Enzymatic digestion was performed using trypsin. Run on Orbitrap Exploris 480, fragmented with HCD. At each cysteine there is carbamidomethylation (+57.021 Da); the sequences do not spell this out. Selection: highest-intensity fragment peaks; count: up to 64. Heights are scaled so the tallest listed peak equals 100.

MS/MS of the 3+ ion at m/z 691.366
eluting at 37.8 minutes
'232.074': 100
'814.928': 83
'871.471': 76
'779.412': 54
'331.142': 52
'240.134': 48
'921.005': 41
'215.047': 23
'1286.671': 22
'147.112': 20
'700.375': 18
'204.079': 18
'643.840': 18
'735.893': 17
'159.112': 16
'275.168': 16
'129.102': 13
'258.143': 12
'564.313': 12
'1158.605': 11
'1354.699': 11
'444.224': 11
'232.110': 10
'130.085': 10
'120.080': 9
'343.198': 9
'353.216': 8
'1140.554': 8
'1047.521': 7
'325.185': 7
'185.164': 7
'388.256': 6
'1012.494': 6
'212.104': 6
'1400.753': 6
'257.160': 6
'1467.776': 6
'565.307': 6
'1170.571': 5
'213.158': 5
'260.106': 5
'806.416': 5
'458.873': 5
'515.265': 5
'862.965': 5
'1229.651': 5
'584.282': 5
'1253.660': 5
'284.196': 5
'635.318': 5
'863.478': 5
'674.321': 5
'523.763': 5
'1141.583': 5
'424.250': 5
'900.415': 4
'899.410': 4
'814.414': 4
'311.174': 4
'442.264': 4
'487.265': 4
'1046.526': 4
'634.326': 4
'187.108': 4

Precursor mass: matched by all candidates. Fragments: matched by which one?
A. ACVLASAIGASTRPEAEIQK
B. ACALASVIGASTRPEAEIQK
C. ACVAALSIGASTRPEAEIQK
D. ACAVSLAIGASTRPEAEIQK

Candidate A: ACVLASAIGASTRPEAEIQK. Count the b and y ions that match: 17 for A, 10 for B, 12 for C and 11 for D.

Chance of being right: 0.99
Marked peaks:
mz,ion
147.112,y1
275.168,y2
388.256,y3
1158.605,y10
1229.651,y11
1286.671,y12
643.840,y12²⁺
700.375,y13²⁺
735.893,y14²⁺
779.412,y15²⁺
814.928,y16²⁺
871.471,y17²⁺
921.005,y18²⁺
232.074,b2
331.142,b3
444.224,b4
515.265,b5
129.102,y1-H2O
130.085,y1-NH3
257.160,y2-H2O
258.143,y2-NH3
1141.583,y10-NH3
635.318,y12-NH3²⁺
806.416,y16-NH3²⁺
862.965,y17-NH3²⁺
584.282,b6-H2O
204.079,a2
487.265,a5
185.164,int(VL-CO)
213.158,int(VL)
232.110,int(CV-CO)
260.106,int(CV)
284.196,int(VLA)
343.198,int(LASA)